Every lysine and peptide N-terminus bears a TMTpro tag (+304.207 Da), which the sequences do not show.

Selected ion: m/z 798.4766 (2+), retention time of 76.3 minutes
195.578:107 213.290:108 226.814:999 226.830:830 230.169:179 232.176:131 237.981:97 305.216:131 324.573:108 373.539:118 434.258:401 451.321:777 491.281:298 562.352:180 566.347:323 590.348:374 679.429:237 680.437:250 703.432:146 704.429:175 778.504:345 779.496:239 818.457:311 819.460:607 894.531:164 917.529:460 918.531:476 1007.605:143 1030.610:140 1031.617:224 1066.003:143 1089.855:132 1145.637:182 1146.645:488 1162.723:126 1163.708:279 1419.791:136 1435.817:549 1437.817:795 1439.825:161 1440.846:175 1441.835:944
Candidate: EGVLDVIDK - 99%
Mods: only the fixed ones
Formula: C59[13C]14H124N12[15N]4O22
Matched intensity: 36%
Bonds covered: 8 of 8
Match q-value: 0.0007
Precursor neutral mass: 1594.939 Da
Residues whose order the peaks leave open: none
Assigned peaks: {"451.321": "y1", "566.347": "y2", "679.429": "y3", "778.504": "y4", "434.258": "b1", "491.281": "b2", "590.348": "b3", "703.432": "b4", "818.457": "b5", "917.529": "b6", "1030.610": "b7", "1145.637": "b8", "562.352": "a3", "305.216": "whole tag", "918.531": "b6 isotope"}

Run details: Protease used: trypsin. Recorded on Orbitrap Fusion Lumos.